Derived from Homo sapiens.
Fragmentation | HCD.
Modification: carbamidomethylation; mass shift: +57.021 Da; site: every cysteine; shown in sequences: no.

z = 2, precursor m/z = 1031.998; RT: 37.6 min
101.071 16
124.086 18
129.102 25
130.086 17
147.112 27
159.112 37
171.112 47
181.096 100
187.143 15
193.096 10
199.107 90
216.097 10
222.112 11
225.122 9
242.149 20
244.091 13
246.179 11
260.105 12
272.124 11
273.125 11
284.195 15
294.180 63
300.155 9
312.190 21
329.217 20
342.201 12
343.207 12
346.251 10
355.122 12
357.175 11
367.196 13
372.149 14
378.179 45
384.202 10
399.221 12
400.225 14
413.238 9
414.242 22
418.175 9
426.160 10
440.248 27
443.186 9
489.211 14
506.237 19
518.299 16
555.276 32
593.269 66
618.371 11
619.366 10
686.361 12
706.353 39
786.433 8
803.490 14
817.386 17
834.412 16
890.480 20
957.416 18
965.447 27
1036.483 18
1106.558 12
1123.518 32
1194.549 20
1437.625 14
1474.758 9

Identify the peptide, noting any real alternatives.
SVPTIQDQASAMQLSQCAK
Probability correct: 99%

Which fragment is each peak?
593.269 is y(5); 294.180 is int PTI-H2O; 378.179 is y(3); 706.353 is y(6); 159.112 is a(2); 555.276 is int PTIQD; 1123.518 is y(10); 440.248 is int PTIQ; 965.447 is y(8); 147.112 is y(1); 129.102 is y(1)-H2O; 312.190 is int PTI; 1194.549 is y(11); 506.237 is y(4); 1036.483 is y(9); 817.386 is y(7)-NH3; 130.086 is y(1)-NH3; 101.071 is immonium Q; 834.412 is y(7); 1437.625 is y(13); 372.149 is int QDQ; 489.211 is y(4)-NH3; 367.196 is b(4)-H2O; 357.175 is int IQD; 418.175 is int SAMQ; 443.186 is int QDQA